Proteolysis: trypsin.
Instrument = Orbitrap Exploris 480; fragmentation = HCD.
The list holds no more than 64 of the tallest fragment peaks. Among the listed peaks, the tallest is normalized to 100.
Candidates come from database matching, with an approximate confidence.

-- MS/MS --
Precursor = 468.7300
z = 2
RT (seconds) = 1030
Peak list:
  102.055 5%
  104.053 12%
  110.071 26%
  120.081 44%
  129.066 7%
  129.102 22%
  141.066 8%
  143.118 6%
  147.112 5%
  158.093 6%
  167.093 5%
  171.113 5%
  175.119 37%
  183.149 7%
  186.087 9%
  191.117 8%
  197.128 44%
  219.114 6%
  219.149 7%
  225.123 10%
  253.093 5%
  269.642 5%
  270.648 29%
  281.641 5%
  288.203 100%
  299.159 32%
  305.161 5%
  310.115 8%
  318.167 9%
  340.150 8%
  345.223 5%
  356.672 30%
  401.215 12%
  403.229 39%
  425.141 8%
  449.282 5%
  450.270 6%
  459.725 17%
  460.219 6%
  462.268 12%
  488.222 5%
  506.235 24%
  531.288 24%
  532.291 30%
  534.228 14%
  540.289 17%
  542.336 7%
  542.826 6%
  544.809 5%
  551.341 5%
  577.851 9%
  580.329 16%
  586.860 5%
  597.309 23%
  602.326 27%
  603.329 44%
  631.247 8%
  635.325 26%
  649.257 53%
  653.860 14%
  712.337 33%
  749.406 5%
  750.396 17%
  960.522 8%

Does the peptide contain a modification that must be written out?
Yes. Reportable: cyclisation to pyroglutamate on the N-terminus.

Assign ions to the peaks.
y1 (175.119), y2 (288.203), y3 (403.229), y4 (540.289), y4++ (270.648), y5 (597.309), y5++ (299.159), y6 (712.337), y6++ (356.672), b2 (225.123), b3 (340.150), b5 (534.228), b6 (649.257), y1-NH3 (158.093), b6-H2O (631.247), a2 (197.128), a5 (506.235), parent-H2O++ (459.725), parent-NH3++ (460.219), internal-HD (253.093), internal-DGH (310.115), internal-DGHD (425.141), H immonium (110.071)

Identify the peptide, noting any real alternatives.
(-17.03)-QIDGHDIR
Assignment confidence: 0.99
Could also be: none in contention
Looks chimeric with: GGAFAGEGIR, 2+, precursor 467.74. Ions: b3 (186.087), y3 (345.223), y5 (531.288), y6 (602.326)